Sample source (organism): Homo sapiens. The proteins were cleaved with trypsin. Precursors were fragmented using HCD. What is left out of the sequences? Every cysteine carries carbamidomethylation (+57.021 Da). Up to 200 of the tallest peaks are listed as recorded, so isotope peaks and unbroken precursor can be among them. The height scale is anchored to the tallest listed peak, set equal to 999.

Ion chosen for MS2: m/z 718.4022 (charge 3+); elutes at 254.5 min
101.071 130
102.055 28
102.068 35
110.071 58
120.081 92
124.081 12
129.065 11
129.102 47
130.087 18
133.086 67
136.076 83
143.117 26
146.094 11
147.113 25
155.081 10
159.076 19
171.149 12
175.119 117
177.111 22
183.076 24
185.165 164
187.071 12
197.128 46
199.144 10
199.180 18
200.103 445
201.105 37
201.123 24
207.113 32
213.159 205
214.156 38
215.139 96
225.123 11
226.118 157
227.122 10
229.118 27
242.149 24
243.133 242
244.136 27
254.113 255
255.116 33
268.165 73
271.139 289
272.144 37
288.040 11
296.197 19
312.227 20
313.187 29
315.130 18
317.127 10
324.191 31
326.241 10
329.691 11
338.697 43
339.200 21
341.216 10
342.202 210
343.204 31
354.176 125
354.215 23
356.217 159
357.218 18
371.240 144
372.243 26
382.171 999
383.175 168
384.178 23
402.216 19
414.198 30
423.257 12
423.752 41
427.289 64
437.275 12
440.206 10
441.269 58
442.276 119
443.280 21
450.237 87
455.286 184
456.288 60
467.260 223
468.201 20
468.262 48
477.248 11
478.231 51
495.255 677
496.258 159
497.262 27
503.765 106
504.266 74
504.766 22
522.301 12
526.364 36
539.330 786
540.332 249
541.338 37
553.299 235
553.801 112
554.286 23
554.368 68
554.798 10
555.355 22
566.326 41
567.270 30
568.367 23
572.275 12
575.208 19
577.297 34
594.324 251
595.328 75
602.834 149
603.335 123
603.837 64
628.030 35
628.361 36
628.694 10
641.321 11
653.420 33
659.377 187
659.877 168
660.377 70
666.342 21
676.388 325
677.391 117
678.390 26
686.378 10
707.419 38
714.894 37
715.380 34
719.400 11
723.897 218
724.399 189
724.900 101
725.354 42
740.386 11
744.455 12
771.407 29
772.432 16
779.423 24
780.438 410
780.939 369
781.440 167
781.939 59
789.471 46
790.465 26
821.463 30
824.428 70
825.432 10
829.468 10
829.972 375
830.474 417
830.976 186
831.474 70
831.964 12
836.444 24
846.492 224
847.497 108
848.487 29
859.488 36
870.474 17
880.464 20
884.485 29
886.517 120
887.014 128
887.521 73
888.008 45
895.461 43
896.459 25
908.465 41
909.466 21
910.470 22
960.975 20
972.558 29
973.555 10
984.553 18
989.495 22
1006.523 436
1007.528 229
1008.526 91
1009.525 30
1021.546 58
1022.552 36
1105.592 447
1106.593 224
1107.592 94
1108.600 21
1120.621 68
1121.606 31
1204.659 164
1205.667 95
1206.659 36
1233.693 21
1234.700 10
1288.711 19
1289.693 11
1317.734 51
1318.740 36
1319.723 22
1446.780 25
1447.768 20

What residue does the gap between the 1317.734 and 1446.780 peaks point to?
The two peaks differ by 129.046; this matches glutamate (E), residue mass 129.043.

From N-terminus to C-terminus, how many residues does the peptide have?
Peptide length = 20 residues.

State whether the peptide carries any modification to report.
Yes. Modification list: cyclisation to pyroglutamate on the N-terminus.

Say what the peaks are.
  175.12 y1 +R
  371.24 y3 +PV
  442.28 y4 +A
  539.33 y5 +P
  676.39 y6 +H
  338.70 y6^2+
  789.47 y7 +L
  846.49 y8 +G
  423.75 y8^2+
  1006.52 y9 +C
  503.77 y9^2+
  1105.59 y10 +V
  553.30 y10^2+
  1204.66 y11 +V
  602.83 y11^2+
  1317.73 y12 +L
  659.38 y12^2+
  1446.78 y13 +E
  723.90 y13^2+
  780.44 y14^2+ +L
  829.97 y15^2+ +V
  886.52 y16^2+ +I
  183.08 b2 +(pyro)-QA
  254.11 b3 +A
  382.17 b4 +Q
  495.26 b5 +I
  594.32 b6 +V
  836.44 b8 +LE
  354.22 y3-NH3
  522.30 y5-NH3
  829.47 y8-NH3
  989.50 y9-NH3
  714.89 y13-H2O^2+
  715.38 y13-NH3^2+
  821.46 y15-NH3^2+
  477.25 b5-H2O
  478.23 b5-NH3
  577.30 b6-NH3
  1289.69 b12-H2O
  155.08 a2
  226.12 a3
  354.18 a4
  467.26 a5
  566.33 a6
  171.15 internal-VV-CO
  185.17 internal-IV-CO
  197.13 internal-PV
  199.14 internal-VV
  200.10 internal-AQ
  213.16 internal-IV
  214.16 internal-QI-CO
  215.14 internal-LE-CO
  225.12 internal-LE-H2O
  242.15 internal-QI
  243.13 internal-LE
  268.17 internal-APV
  271.14 internal-AAQ
  312.23 internal-LVV
  313.19 internal-AQI
  317.13 internal-VCG
  324.19 internal-VLE-H2O
  326.24 internal-IVL
  341.22 internal-QIV
  342.20 internal-VLE
  356.22 internal-LEL
  441.27 internal-ELVV
  455.29 internal-IVLE
  468.20 internal-CGLH
  101.07 imm(Q)
  102.06 imm(E)
  110.07 imm(H)
  201.11 internal-AQ isotope
  227.12 a3 isotope
  244.14 internal-LE isotope
  255.12 b3 isotope
  272.14 internal-AAQ isotope
  339.20 y6^2+ isotope
  343.20 internal-VLE isotope
  357.22 internal-LEL isotope
  372.24 y3 isotope
  383.18 b4 isotope
  384.18 b4 2nd isotope
  443.28 y4 isotope
  456.29 internal-IVLE isotope
  468.26 a5 isotope
  496.26 b5 isotope
  497.26 b5 2nd isotope
  504.27 y9^2+ isotope
  504.77 y9^2+ 2nd isotope
  540.33 y5 isotope
  541.34 y5 2nd isotope
  553.80 y10^2+ isotope
  595.33 b6 isotope
  603.34 y11^2+ isotope
  603.84 y11^2+ 2nd isotope
  659.88 y12^2+ isotope
  660.38 y12^2+ 2nd isotope
  677.39 y6 isotope
  678.39 y6 2nd isotope
  724.40 y13^2+ isotope
  724.90 y13^2+ 2nd isotope
  780.94 y14^2+ isotope
  781.44 y14^2+ 2nd isotope
  781.94 y14^2+ 3rd isotope
  830.47 y15^2+ isotope
  830.98 y15^2+ 2nd isotope
  831.47 y15^2+ 3rd isotope
  847.50 y8 isotope
  887.01 y16^2+ isotope
  887.52 y16^2+ 2nd isotope
  1007.53 y9 isotope
  1008.53 y9 2nd isotope
  1009.53 y9 3rd isotope
  1106.59 y10 isotope
  1107.59 y10 2nd isotope
  1108.60 y10 3rd isotope
  1205.67 y11 isotope
  1318.74 y12 isotope

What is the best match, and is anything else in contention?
{"(pyro)-QAAQIVLELVVCGLHPAPVR": 0.99}